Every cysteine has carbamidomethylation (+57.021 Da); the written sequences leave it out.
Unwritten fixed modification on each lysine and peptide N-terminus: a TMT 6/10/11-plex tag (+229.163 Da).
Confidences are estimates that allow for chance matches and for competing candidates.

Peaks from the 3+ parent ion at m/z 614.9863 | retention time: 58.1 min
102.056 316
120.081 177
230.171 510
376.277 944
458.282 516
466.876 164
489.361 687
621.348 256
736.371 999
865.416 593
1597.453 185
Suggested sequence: LDYDEEASAMLK
Posterior probability: 0.99
Chemical formula: C75[13C]8H133N15[15N]2O27S
Monoisotopic mass: 1841.9487 Da
Bonds covered: 6 of 11
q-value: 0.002
Organism: Danio rerio
Residues whose order the peaks leave open: L1-D2, E6-M10
Assignments: {"376.28": "y1", "489.36": "y2", "458.28": "b2", "621.35": "b3", "736.37": "b4", "865.42": "b5", "102.06": "imm E", "230.17": "whole tag"}

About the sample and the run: Sample origin: Danio rerio. Experimental condition: material: testis; time: 21 days exposure. The enzyme used for digestion was trypsin. The data come from Q Exactive.